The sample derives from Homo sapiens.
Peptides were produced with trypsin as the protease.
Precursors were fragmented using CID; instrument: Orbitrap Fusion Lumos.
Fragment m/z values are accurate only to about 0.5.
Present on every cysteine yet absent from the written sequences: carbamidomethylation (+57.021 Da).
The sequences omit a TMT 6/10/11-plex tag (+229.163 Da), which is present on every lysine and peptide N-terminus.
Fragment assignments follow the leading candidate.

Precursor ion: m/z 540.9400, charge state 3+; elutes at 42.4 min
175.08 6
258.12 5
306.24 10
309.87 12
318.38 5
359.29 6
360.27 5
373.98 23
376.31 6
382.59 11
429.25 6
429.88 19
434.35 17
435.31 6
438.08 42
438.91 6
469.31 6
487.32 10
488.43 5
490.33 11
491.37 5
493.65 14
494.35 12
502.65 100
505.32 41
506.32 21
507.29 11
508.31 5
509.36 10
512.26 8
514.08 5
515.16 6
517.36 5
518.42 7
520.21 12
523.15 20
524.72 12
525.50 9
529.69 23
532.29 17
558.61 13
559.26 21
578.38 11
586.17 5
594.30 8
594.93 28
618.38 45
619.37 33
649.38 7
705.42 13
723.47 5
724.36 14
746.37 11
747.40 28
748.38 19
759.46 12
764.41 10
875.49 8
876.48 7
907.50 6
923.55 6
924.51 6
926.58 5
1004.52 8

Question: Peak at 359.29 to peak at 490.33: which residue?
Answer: The peaks are 131.04 apart, matching methionine (M) with residue mass 131.04.

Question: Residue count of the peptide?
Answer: Number of residues: 11.

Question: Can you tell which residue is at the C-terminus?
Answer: Arginine, written R.

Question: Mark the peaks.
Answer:
502.65  y(8)^2 or b(6)^2
618.38  y(5) or b(3)
438.08  b(5)^2 or y(7)^2
505.32  y(4)
747.40  y(6)
559.26  b(7)^2
434.35  y(3)
309.87  y(5)^2
490.33  b(2)
746.37  b(4)
306.24  y(2)
487.32  y(4)-18
594.30  b(8)^2
875.49  y(7)
649.38  b(9)-18^2
435.31  y(3)+i
175.08  y(1)
359.29  b(1)
491.37  b(2)+i

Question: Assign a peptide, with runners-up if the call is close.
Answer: EMQQQELAQMR
Confidence in the match: 99%

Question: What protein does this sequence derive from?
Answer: Transcription initiation factor TFIID subunit 4 (TAF4, O00268), residues 990 to 1000.

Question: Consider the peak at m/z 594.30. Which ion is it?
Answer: m/z 594.30: b(8)^2, the first 8 residues (EMQQQELA), charge 2+.

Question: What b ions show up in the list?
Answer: b1, b2, b4, b7 and b8.

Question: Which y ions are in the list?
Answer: y1, y2, y3, y4, y5, y6 and y7.